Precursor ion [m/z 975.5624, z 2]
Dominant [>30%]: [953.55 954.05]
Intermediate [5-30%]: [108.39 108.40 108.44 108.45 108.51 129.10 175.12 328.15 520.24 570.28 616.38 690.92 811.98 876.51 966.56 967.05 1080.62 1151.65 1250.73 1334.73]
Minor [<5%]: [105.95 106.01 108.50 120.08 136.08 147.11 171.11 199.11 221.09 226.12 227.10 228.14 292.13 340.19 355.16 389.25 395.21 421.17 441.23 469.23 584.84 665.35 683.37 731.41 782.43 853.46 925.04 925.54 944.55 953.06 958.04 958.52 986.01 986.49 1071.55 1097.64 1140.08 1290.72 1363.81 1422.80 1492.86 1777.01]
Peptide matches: {"TPEIEIVAPIRDLNLTR": 0.99}
Modifications: none | Mass error: +8.0 ppm | Explained intensity: 39% | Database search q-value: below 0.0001 | Species: Methanococcus maripaludis | Observed mass: 1949.110 Da | Residues whose order the peaks leave open: P9-R11, L13-N14, L15-T16
Peak labels:
- a(2), 171.11
- y(1), 175.12
- b(2), 199.11
- b(3), 328.15
- internal-PEI, 340.19
- y(3), 389.25
- b(4), 441.23
- internal-PEIE, 469.23
- b(5), 570.28
- y(10)++, 584.84
- y(5), 616.38
- b(6)-H2O, 665.35
- b(6), 683.37
- y(12)++, 690.92
- y(6), 731.41
- b(7), 782.43
- y(14)++, 811.98
- b(8), 853.46
- y(15)++, 876.51
- y(16)++, 925.04
- y(16)++ isotope, 925.54
- p-H2O++, 966.56
- p-NH3++, 967.05
- y(9)-NH3, 1080.62
- y(9), 1097.64
- y(10)-NH3, 1151.65
- y(11)-NH3, 1250.73
- b(12), 1334.73
- y(12)-NH3, 1363.81
- y(13)-NH3, 1492.86

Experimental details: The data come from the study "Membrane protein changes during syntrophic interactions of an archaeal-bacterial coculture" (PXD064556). The study covers Nitratidesulfovibrio vulgaris str. Hildenborough and Methanococcus maripaludis S2. Recorded for this sample: treatment: monoculture; material: whole cells; medium: CCMA medium, anaerobic, 37 °C; time: stationary phase. Proteolysis was carried out with trypsin. The mass spectrometer used was Orbitrap Exploris 480, with HCD as the fragmentation method.